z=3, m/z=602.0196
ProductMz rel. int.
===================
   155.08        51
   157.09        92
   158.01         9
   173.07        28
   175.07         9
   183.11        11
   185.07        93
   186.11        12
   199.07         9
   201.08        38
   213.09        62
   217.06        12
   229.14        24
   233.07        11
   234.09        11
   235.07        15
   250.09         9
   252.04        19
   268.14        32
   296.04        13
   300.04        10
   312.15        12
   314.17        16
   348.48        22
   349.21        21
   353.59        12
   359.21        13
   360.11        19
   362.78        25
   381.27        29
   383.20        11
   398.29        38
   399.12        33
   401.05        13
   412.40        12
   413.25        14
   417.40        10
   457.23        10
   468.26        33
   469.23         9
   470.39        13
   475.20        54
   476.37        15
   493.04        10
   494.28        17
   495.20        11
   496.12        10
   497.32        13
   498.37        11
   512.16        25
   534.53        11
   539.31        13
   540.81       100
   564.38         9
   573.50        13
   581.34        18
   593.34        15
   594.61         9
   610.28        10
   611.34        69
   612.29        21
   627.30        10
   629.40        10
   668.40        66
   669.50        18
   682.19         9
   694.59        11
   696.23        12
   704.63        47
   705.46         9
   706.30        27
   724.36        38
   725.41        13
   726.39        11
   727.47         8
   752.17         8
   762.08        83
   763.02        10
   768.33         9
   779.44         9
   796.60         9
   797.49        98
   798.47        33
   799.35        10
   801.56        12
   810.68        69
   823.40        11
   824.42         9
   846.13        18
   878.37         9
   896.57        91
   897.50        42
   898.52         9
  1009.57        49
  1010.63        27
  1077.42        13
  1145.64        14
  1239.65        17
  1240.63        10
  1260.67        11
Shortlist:
1. LAPDFDK[Label:13C(6)15N(2)]IVESLSLLK[Label:13C(6)15N(2)] (prob. 99%)
Mods: a heavy SILAC label on K7 and a heavy SILAC label on K16
Mass error: +0.3 ppm
Intensity explained: 50%
Bonds covered: 15 of 15
Measured neutral mass: 1803.037 Da
Stretches of unproven order: none
Interpreted peaks: y1 = 155.08 | a2 = 157.09 | b2 = 185.07 | y2 = 268.14 | y3 = 381.27 | b7++ = 398.29 | y4 = 468.26 | y4 iso1 = 469.23 | y14+++ = 540.81 | y10++ = 573.50 | y5 = 581.34 | y6 = 668.40 | y6 iso1 = 669.50 | y12++ = 704.63 | y13++ = 762.08 | y7-H2O = 779.44 | y7 = 797.49 | y7 iso1 = 798.47 | y14++ = 810.68 | y15++ = 846.13 | y8 = 896.57 | y8 iso1 = 897.50 | y9 = 1009.57 | y9 iso1 = 1010.63 | y10 = 1145.64 | y11 = 1260.67

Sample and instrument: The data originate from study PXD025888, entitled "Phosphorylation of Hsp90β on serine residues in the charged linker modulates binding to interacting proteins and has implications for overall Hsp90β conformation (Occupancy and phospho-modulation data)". The biological source of the sample is Homo sapiens. Instrument | Orbitrap Fusion. Fragment tolerance: 0.5 m/z.